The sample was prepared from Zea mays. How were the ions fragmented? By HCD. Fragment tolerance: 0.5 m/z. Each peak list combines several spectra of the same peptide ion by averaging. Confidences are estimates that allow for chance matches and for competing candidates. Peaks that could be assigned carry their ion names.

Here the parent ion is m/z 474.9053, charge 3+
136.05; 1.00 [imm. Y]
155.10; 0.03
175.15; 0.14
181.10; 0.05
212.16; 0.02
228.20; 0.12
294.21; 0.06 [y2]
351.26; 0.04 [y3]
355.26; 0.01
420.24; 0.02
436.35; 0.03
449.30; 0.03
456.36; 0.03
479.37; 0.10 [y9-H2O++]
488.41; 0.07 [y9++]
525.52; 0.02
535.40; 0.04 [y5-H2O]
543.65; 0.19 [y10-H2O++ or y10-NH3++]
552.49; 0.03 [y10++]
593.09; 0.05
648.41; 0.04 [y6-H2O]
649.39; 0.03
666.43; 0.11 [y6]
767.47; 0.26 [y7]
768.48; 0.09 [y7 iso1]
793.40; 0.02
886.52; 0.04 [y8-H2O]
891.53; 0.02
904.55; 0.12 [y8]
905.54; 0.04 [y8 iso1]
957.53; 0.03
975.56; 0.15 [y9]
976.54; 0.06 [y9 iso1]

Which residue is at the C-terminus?
Lysine (K).

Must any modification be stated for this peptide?
None to report.

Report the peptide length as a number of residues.
13 amino acid residues.

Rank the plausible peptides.
GYVQAHTIDSGFK
Estimated confidence: high

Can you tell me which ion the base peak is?
m/z 136.05 corresponds to imm. Y, i.e. the immonium ion of tyrosine.

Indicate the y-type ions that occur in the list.
y2, y3, y6, y7, y8, y9 and y10.

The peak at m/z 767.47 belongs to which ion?
m/z 767.47 is due to y7, that is, the last 7 residues (TIDSGFK), charge 1+.